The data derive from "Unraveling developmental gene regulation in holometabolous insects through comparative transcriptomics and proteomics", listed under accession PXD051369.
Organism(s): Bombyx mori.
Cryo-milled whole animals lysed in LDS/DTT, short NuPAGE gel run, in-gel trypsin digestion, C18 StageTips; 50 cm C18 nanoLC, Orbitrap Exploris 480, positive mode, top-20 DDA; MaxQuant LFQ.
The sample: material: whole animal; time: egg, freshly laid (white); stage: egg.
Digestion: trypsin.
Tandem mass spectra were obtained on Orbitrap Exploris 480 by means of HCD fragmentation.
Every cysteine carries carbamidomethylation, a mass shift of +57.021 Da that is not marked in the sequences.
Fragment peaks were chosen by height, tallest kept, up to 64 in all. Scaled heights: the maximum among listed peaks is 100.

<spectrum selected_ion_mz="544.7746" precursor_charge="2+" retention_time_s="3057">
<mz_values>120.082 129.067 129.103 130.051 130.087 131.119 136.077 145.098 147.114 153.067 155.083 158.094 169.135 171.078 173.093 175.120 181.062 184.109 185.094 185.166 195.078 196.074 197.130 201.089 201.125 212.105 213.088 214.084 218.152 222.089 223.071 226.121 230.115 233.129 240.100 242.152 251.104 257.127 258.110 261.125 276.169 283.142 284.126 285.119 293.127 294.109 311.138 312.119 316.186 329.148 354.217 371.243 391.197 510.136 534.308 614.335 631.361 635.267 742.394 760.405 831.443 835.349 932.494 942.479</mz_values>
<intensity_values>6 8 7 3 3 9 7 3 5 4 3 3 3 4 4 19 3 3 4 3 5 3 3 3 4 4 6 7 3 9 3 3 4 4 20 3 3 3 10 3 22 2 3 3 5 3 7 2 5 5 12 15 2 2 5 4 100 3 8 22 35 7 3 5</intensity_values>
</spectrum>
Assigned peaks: 129.067 (a1), 136.077 (Y immonium), 145.098 (internal-TA-CO), 155.083 (internal-TA-H2O), 158.094 (y1-NH3), 169.135 (internal-PV-CO), 173.093 (internal-TA), 175.120 (y1), 197.130 (internal-PV), 201.089 (internal-AE), 230.115 (a2), 233.129 (internal-PY-CO), 240.100 (b2-H2O), 258.110 (b2), 261.125 (internal-PY), 311.138 (b3-H2O), 312.119 (b3-NH3), 316.186 (y5^2), 329.148 (b3), 354.217 (y3-NH3), 371.243 (y3), 534.308 (y4), 614.335 (y5-NH3), 631.361 (y5), 742.394 (y6-H2O), 760.405 (y6), 831.443 (y7), 932.494 (y8)
Candidates:
  [+42.0106]-NTAEPYPVR	90%
Molecular formula: C48H73N13O16
Monoisotopic mass: 1087.5298 Da
Matched intensity: 66%
Backbone bonds with an ion: 7 of 8
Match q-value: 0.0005
Neutral mass: 1087.535 Da
Order not fixed by the main ion series: P7-V8